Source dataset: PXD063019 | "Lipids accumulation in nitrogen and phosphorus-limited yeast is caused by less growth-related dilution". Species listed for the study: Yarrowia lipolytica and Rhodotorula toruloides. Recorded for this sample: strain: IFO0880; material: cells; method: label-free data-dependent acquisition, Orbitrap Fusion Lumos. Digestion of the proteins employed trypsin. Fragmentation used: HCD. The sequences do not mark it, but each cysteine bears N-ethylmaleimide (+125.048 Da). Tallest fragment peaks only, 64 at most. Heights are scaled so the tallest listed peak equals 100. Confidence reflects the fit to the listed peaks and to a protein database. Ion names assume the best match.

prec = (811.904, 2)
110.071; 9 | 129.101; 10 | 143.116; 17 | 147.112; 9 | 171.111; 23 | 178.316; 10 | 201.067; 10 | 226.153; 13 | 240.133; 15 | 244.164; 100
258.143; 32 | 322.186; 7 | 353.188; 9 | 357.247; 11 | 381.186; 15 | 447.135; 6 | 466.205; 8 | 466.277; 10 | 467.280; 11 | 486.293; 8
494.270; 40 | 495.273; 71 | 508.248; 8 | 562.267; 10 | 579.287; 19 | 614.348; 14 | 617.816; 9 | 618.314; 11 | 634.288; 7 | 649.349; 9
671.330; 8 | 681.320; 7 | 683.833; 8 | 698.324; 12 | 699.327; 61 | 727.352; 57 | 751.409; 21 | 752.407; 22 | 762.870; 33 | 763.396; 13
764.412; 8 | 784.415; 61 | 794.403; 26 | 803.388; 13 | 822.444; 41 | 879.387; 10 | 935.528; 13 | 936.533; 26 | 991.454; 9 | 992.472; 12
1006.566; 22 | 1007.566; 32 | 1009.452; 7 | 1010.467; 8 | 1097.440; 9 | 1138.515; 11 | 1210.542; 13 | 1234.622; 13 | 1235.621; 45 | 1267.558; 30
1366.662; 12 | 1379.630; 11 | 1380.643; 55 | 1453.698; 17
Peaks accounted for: 147.112 y1 +K, 244.164 y2 +P, 357.247 y3 +L, 486.293 y4 +E, 614.348 y5 +Q, 751.409 y6 +H, 822.444 y7 +A, 935.528 y8 +I, 1006.566 y9 +A, 1234.622 y10 +C, 617.816 y10(2+), 171.111 b2 +VA, 258.143 b3 +S, 1009.452 b9, 1379.630 b12 +QEL, 129.101 y1-H2O, 226.153 y2-H2O, 495.273 y9-NH3(2+), 240.133 b3-H2O, 991.454 b9-H2O, 681.320 b12-H2O(2+), 143.116 a2, 803.388 parent-NH3(2+), 322.186 int. IAH, 447.135 int. SMC, 466.205 int. AHQE, 508.248 int. HQEL, 110.071 imm(H), 618.314 y10(2+) isotope
What it could be: {"VASMCAIAHQELPK": "confident, 99%"}
Modifications: only the fixed ones
Chemical formula: C70H115N19O21S2
Theoretical neutral mass: 1621.7956 Da
Neutral mass: 1621.793 Da
Order not fixed by the main ion series: V1-A2